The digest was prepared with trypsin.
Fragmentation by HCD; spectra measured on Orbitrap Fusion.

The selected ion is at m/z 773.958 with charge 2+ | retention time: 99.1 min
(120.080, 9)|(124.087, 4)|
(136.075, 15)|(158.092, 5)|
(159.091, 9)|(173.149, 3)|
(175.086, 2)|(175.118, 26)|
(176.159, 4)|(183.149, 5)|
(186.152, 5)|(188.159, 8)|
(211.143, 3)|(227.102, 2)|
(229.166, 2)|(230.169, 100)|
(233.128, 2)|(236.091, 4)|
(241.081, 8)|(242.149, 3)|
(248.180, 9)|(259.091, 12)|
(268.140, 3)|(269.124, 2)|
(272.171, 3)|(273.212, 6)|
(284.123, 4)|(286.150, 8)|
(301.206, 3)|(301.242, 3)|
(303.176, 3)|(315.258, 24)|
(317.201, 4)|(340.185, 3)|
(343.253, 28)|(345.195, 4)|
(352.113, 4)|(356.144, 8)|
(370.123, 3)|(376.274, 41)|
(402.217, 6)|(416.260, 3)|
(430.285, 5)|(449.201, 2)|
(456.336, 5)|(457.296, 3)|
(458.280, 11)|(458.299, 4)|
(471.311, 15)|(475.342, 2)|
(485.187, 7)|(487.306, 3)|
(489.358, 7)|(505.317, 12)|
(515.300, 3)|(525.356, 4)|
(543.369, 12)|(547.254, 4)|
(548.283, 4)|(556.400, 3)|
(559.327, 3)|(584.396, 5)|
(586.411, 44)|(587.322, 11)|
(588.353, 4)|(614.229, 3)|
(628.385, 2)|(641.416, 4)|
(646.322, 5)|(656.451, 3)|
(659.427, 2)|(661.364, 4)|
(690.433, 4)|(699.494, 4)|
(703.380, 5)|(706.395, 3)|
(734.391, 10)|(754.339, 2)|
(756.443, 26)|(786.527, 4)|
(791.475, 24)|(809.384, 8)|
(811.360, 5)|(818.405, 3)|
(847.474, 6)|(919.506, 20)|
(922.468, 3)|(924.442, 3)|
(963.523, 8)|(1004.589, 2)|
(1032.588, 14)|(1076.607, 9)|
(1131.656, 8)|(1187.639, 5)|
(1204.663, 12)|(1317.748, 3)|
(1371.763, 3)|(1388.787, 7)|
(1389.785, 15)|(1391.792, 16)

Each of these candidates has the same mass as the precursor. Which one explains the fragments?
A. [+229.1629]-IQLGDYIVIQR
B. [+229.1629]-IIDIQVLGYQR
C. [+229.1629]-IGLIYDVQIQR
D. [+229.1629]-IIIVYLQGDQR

It is A, [+229.1629]-IQLGDYIVIQR.

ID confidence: very high, 99%
Fragment annotation: 136.075: immonium Y, 158.092: y1-NH3, 175.118: y1, 230.169: cleaved tag, 286.150: y2-NH3, 303.176: y2, 315.258: a1, 343.253: b1, 416.260: y3, 449.201: internal LGDY, 471.311: b2, 556.400: a3, 584.396: b3, 641.416: b4, 756.443: b5, 791.475: y6, 919.506: b6, 963.523: y8, 1004.589: a7, 1032.588: b7, 1076.607: y9, 1131.656: b8, 1187.639: y10-NH3, 1204.663: y10